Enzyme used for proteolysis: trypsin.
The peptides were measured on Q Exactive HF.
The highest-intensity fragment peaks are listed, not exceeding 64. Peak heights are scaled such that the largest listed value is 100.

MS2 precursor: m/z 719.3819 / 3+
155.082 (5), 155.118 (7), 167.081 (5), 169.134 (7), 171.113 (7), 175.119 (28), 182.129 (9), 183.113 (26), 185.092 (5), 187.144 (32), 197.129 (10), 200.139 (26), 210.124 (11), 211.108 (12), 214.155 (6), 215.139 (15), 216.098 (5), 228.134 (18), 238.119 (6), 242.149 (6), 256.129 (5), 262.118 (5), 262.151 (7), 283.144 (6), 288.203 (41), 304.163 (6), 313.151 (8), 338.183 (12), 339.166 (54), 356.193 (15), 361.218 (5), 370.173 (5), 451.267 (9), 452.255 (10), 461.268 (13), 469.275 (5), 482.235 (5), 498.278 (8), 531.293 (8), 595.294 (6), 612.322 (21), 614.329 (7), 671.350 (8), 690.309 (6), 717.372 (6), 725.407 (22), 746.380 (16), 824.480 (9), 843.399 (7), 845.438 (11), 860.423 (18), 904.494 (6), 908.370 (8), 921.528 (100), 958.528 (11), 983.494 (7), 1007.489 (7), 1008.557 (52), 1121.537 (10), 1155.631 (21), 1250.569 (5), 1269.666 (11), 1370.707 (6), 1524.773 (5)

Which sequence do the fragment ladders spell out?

Precursor m/z 719.3819 at 3+ works out to 2155.124 Da neutral mass.

Start at 19.018 (water plus a proton) and follow the y series from the C-terminus:
y1 175.119: +156.101 = R
y2 262.151: +87.032 = S
y3 361.218: +99.067 = V
y4 498.278: +137.060 = H
y5 612.322: +114.044 = N
y6 725.407: +113.085 = L/I
y7 824.480: +99.073 = V
y8 921.528: +97.048 = P
y9 1008.557: +87.029 = S
y10 1155.631: +147.074 = F
y11 1269.666: +114.035 = N
y12 1370.707: +101.041 = T
y14 1524.773: +154.066 = a gap consistent with G + P
Gap between the last y ion and the whole peptide (MH+): 631.36 = residues left unassigned

b series, reading in from the N-terminus, initial value a proton (1.007):
b2 228.134: +227.127 = a gap consistent with A + R, or L/I + N, or Q + V
b3 356.193: +128.059 = Q
b4 469.275: +113.082 = L/I

Given the precursor mass, the b ion at 469.275 and the y ion at 1524.773 break bonds that are 163.09 apart: Y

From these steps alone: [gap 227.127]QLY[gap 154.066]TNFSPVLNHVSR. L is written for L/I.

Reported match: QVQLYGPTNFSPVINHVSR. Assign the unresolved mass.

The gap of 227.127 is QV, calculated 227.127.
The gap of 154.066 is GP, calculated 154.074.
Peptide mass: 2155.117 Da (calculated).

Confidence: 0.99
Marked peaks: 921.528 y8; 339.166 b3-NH3; 1008.557 y9; 175.119 y1; 200.139 a2; 725.407 y6; 612.322 y5; 1155.631 y10; 228.134 b2; 356.193 b3; 461.268 y8²⁺; 211.108 b2-NH3; 338.183 b3-H2O; 1269.666 y11; 210.124 b2-H2O; 452.255 b4-NH3; 197.129 int. PV; 824.480 y7; 451.267 b4-H2O; 313.151 int. PTN; 498.278 y4; 671.350 b6-H2O; 614.329 b5-H2O; 262.151 y2; 169.134 int. PV-CO; 983.494 b9-H2O; 904.494 y8-NH3; 238.119 int. GPT-H2O; 242.149 int. QL; 595.294 y5-NH3; 214.155 int. QL-CO; 1370.707 y12; 256.129 int. GPT; 262.118 int. NF; 361.218 y3; 1524.773 y14; 155.082 int. GP; 216.098 int. TN; 185.092 int. SP; 469.275 b4; 370.173 int. GPTN; 167.081 int. SP-H2O
Another precursor seems to contribute: TLEAAM[Oxidation]C[Carbamidomethyl]LENFNSQNIER [z=3] - 215.139 b2; 304.163 y2; 746.380 y6; 860.423 y7; 1007.489 y8; 1121.537 y9; 1250.569 y10